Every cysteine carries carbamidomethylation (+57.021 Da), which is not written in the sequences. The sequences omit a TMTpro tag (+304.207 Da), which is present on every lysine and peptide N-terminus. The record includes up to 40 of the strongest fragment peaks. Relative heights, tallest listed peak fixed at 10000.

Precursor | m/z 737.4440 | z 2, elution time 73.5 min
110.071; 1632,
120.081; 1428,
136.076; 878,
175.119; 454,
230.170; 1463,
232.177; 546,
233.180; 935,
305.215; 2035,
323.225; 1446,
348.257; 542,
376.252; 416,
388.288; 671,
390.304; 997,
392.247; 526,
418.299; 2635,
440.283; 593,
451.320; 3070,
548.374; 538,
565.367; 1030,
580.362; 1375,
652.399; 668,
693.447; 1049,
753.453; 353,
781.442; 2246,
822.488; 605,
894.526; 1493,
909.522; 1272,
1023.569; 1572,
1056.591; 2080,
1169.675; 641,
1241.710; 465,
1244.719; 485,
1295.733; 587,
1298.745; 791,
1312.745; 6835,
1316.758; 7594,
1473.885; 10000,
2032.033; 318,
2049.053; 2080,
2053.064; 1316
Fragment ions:
120.081 F immonium
305.215 cleaved tag
390.304 a1
418.299 b1
451.320 y1
565.367 b2
580.362 y2
652.399 b3
693.447 y3
781.442 b4
822.488 y4
894.526 b5
909.522 y5
1023.569 b6
1056.591 y6
1473.885 parent
Match: LFSEIEK [0.99]
PTMs: only the fixed ones | Intensity explained: 51% | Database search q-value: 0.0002 | Protein match: SET binding factor 2 (Sbf2, A0A8I6A009) | Species: Rattus norvegicus | Order taken from the database: none

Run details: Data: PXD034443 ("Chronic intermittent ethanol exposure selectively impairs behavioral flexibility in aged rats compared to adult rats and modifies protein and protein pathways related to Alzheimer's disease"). Source species: Rattus norvegicus. Sample details: material: hippocampus; time: aged (70 weeks old at start); tmt mix: ethanol gavage and water gavage rats; fraction: 9. The enzyme used for digestion was trypsin. Instrument | Q Exactive HF.